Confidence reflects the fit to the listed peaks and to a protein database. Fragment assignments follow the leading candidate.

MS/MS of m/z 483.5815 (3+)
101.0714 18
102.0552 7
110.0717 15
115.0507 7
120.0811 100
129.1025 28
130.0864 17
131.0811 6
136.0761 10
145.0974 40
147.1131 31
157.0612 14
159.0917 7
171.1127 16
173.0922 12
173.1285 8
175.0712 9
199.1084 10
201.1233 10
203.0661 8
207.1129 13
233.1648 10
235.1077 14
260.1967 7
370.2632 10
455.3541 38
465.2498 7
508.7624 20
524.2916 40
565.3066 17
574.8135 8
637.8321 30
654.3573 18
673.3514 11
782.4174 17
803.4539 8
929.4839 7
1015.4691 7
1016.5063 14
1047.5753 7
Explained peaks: 101.07 = Q immonium, 120.08 = F immonium, 129.10 = y1-H2O, 130.09 = y1-NH3, 136.08 = Y immonium, 147.11 = y1, 465.25 = y7^2, 508.76 = y8^2, 565.31 = y9^2, 654.36 = y5, 782.42 = y6, 929.48 = y7
Peptide: DGFLSFQTSRYK
Assignment confidence: good, 90%
Share of listed intensity explained: 43%
Species: Mus musculus
Order taken from the database: D1-F3, T8-Y11

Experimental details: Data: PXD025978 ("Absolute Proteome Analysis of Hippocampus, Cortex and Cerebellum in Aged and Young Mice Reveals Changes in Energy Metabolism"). The sample was sourced from Mus musculus. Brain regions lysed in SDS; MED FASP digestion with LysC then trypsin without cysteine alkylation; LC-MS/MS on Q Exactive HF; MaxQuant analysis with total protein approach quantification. Recorded for this sample: strain: C57BL/10J; extract: SDS lysate, MED FASP LysC and trypsin digest. The proteins were cleaved with trypsin. Instrument = Q Exactive HF; fragmentation = HCD.